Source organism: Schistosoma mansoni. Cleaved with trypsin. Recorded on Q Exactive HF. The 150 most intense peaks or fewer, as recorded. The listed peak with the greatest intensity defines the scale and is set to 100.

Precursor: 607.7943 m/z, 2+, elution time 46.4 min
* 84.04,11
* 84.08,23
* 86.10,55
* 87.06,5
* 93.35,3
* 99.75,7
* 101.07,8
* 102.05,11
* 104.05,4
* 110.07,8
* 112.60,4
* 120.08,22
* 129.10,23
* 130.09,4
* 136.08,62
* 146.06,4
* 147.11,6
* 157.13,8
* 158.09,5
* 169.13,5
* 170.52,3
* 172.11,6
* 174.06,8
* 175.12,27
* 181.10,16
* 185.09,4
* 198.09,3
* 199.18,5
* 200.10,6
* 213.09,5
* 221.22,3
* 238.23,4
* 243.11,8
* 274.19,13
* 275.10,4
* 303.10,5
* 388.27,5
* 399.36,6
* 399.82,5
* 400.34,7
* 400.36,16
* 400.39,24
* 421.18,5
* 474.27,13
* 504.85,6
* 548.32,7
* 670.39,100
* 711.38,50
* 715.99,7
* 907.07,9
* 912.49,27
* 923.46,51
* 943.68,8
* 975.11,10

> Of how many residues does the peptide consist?
11 residues long.

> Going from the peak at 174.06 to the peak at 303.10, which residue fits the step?
The spacing comes out at 129.04. That corresponds to glutamate (E), residue mass 129.04.

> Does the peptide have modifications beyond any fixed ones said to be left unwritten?
Yes, namely acetylation on the N-terminus.

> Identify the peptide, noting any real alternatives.
  (+42.01)-MEGGQPVAEVR (prob. 99%)

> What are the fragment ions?
84.04 -> Imm-E-H2O, 101.07 -> Imm-Q, 102.05 -> Imm-E, 104.05 -> Imm-M, 146.06 -> a1, 158.09 -> y1-NH3, 174.06 -> b1, 175.12 -> y1, 243.11 -> internal GGQ, 274.19 -> y2, 275.10 -> a2, 303.10 -> b2, 474.27 -> y4, 670.39 -> y6, 912.49 -> y9